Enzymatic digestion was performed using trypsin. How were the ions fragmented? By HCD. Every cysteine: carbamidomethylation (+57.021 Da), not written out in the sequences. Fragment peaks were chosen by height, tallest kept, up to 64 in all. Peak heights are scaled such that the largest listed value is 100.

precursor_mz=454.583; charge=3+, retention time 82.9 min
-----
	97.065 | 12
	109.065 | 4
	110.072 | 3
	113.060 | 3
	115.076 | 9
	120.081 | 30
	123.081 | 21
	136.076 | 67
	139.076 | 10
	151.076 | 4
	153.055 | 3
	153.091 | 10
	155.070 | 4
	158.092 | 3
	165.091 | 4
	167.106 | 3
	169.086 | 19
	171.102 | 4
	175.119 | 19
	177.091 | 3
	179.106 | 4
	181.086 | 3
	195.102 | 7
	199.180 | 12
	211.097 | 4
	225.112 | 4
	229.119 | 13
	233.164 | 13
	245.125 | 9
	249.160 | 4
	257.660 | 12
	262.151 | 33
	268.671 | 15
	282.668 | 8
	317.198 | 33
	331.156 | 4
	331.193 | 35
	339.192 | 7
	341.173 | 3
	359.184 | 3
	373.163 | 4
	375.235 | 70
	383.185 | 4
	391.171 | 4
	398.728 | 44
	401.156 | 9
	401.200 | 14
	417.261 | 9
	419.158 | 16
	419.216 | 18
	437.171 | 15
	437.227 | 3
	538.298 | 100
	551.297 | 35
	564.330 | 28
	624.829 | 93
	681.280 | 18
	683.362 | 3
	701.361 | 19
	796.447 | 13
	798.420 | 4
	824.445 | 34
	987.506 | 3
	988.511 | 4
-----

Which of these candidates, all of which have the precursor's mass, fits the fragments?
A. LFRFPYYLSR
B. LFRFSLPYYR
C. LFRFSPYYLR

The answer is A, LFRFPYYLSR. b and y ions matched in the spectrum: 14 for A, 7 for B and 7 for C.

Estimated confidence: secure
Peaks accounted for: imm F 120.081, imm Y 136.076, y1-17 158.092, y1 175.119, a2 233.164, y2-17 245.125, y2 262.151, b4^2 282.668, b5^2 331.193, y3 375.235, b3 417.261, y4 538.298, y8^2 551.297, b4 564.330, y9^2 624.829, y5 701.361, a6 796.447, y6 798.420, b6 824.445, b7 987.506, b7 M+1 988.511